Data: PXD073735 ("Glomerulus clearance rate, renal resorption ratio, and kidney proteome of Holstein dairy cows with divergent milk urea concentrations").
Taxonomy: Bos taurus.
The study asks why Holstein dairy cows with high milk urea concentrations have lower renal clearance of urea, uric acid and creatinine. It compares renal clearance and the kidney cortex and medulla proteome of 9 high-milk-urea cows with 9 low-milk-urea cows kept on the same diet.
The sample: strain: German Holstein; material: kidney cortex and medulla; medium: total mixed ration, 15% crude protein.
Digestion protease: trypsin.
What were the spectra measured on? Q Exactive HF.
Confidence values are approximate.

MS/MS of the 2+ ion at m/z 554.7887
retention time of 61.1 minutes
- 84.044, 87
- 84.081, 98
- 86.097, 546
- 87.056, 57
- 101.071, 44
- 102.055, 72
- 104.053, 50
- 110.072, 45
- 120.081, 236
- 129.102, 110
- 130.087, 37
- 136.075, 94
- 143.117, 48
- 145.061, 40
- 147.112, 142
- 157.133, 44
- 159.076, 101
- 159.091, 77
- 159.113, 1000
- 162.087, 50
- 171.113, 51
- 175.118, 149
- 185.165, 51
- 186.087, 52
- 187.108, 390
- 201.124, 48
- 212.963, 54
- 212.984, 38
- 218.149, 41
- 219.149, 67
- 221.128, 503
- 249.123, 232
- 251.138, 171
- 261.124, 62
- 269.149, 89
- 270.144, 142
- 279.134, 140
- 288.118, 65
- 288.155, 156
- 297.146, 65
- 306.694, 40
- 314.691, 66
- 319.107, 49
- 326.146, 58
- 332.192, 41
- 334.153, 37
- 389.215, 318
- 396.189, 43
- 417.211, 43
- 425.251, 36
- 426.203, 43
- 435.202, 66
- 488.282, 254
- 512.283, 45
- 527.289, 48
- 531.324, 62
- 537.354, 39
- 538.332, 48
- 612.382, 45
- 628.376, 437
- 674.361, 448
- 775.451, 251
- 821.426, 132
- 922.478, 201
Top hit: SVTFWVGNAK - 90%
Mods: none | Elemental formula: C52H77N13O14 | Theoretical neutral mass: 1107.5713 Da | Intensity explained: 58% | Bond coverage: 8 of 9 | Protein's organism: Bos taurus | Neutral mass: 1107.563 Da
Annotated peaks: 84.081 K-NH3 immonium, 87.056 N immonium, 120.081 F immonium, 129.102 y1-H2O, 130.087 y1-NH3, 147.112 y1, 159.091 W immonium, 159.113 a2, 186.087 int(NA), 187.108 b2, 201.124 y2-NH3, 218.149 y2, 221.128 int(TF-CO), 249.123 int(TF), 270.144 b3-H2O, 288.155 b3, 332.192 y3, 334.153 int(FW), 389.215 y4, 417.211 b4-H2O, 435.202 int(TFW), 488.282 y5, 674.361 y6, 821.426 y7, 922.478 y8